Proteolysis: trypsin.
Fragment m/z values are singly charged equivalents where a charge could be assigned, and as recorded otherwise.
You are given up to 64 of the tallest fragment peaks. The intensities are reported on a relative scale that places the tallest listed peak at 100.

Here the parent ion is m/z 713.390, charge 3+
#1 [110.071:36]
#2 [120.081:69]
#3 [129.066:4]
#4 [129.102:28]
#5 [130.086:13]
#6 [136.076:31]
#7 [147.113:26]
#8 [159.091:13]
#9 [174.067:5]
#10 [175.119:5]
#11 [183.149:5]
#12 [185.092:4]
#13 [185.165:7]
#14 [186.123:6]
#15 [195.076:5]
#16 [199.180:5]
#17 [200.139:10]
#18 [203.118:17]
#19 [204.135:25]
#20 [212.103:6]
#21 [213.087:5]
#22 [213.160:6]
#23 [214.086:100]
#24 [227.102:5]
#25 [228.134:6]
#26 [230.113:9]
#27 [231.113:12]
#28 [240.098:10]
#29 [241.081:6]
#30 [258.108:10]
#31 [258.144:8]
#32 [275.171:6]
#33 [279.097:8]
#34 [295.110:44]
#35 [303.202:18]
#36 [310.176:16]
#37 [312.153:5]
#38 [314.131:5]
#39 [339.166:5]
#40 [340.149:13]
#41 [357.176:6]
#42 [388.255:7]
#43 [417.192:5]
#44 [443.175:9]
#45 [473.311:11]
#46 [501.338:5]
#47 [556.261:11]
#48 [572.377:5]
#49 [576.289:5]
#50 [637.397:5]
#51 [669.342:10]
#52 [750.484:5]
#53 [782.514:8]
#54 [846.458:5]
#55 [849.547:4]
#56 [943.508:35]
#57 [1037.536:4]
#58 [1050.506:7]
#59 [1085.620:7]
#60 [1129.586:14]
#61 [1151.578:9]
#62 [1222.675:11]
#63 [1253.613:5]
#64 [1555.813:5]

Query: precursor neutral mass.
(m/z − 1.00728) × 3 = 2137.148 Da.

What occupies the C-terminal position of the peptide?
K = lysine.

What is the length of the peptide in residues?
20 residues long.

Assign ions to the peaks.
147.113: y1, 204.135: y2, 303.202: y3, 473.311: y5, 572.377: y6, 782.514: y8, 1085.620: y11, 1222.675: y12, 1555.813: y15, 258.108: b2, 357.176: b3, 129.102: y1-H2O, 130.086: y1-NH3, 186.123: y2-H2O, 240.098: b2-H2O, 241.081: b2-NH3, 339.166: b3-H2O, 340.149: b3-NH3, 230.113: a2, 110.071: Imm-H

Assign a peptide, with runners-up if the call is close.
QEVLLTTMHDTSPLVGIVGK, probability 0.99

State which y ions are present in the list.
y1, y2, y3, y5, y6, y8, y11, y12 and y15.

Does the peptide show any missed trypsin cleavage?
Missed cleavages: none.

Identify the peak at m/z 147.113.
Peak m/z 147.113 -> y1: the last residue (K), charge 1+.